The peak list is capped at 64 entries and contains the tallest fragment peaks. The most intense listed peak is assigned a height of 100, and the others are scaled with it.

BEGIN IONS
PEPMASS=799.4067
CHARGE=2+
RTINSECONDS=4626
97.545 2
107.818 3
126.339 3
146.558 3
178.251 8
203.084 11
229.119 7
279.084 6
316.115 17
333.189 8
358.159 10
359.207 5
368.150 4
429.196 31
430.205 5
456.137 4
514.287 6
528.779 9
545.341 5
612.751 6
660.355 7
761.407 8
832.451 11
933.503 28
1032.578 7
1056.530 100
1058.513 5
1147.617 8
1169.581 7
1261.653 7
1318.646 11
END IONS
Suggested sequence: IDEALPAESELAPSR [highly likely]
Mods: none | Chemical formula: C68H112N18O26 | Mass error: -0.4 ppm | Cleavages seen: 5 of 14 | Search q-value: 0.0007 | Precursor neutral mass: 1596.799 Da | Stretches of unproven order: I1-D2, P6-A12, P13-R15
Assigned peaks:
  359.207 y(3)
  1056.530 y(10)
  528.779 y(10) 2+
  229.119 b(2)
  358.159 b(3)
  429.196 b(4)
  1318.646 b(13)-H2O
  316.115 int DEA

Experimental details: Sample conditions: organism: Saccharomyces cerevisiae. Proteolysis: trypsin. Fragmented by HCD.